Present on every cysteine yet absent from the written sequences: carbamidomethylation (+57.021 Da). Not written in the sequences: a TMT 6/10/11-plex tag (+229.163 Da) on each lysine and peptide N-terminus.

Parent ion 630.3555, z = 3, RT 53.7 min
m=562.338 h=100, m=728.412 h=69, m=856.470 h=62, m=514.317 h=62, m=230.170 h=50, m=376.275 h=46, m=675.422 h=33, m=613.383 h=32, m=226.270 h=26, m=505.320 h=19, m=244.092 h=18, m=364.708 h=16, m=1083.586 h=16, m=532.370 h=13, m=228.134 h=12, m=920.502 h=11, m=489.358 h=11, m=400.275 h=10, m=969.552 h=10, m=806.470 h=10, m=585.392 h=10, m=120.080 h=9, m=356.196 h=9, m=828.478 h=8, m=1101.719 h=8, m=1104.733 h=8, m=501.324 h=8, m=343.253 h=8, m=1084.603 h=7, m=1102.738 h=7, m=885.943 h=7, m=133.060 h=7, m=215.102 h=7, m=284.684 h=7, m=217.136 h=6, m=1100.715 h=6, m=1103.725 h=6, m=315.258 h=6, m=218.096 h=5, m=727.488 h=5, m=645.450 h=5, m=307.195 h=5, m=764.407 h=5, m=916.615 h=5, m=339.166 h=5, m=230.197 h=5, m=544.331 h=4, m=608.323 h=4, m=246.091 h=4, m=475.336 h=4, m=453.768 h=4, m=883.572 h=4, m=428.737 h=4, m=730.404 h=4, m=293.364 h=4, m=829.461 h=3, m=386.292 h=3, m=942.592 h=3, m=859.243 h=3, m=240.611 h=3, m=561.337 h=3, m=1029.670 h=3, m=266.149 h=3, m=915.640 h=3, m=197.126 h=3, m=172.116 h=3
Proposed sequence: GLNVDQLNMLGEK (secure)
Modified residues: only the fixed ones; Molecular formula: C76[13C]8H143N19[15N]2O25S; Theoretical neutral mass: 1888.0494 Da; Mass error: -2.5 ppm; Explained intensity: 69%; Bonds covered: 11 of 12; Residues the ladder does not order: G1-L2
Peak identities: 215.102 int(VD); 218.096 int(NM-CO); 228.134 int(LN); 230.170 tag ion; 244.092 int(DQ); 246.091 int(NM); 376.275 y1; 400.275 b2; 505.320 y2; 514.317 b3; 544.331 y3-H2O; 562.338 y3; 585.392 a4; 613.383 b4; 675.422 y4; 728.412 b5; 806.470 y5; 828.478 a6; 856.470 b6; 920.502 y6; 969.552 b7; 1083.586 b8

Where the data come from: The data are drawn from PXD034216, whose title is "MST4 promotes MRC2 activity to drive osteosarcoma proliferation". Sample species: Homo sapiens. Recorded for this sample: strain: SaOS-2; material: osteosarcoma cells; tmt mix: MST4 overexpression and empty vector control, three replicates each. The protease used was trypsin. Mass spectrometer Orbitrap Fusion, fragmentation HCD.